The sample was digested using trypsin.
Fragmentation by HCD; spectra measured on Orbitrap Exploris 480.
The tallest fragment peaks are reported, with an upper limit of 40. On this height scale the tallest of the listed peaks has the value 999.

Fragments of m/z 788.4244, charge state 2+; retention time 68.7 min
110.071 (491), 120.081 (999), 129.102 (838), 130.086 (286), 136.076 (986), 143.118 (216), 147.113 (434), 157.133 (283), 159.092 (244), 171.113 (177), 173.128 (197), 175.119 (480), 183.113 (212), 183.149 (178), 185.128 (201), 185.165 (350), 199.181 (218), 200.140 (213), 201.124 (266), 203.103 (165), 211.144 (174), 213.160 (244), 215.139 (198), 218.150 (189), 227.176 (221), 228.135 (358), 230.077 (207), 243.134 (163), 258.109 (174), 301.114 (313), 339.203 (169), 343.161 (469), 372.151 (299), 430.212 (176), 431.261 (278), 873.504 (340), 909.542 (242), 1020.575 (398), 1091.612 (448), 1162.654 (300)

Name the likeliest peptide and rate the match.
1) INDAAAFTELVNVAK: confident, 99%

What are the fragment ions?
- 147.113: y1
- 218.150: y2
- 431.261: y4
- 873.504: y8
- 1020.575: y9
- 1091.612: y10
- 1162.654: y11
- 228.135: b2
- 343.161: b3
- 129.102: y1-H2O
- 130.086: y1-NH3
- 201.124: y2-NH3
- 200.140: a2
- 258.109: int. DAA
- 301.114: int. NDA
- 372.151: int. NDAA
- 120.081: F immonium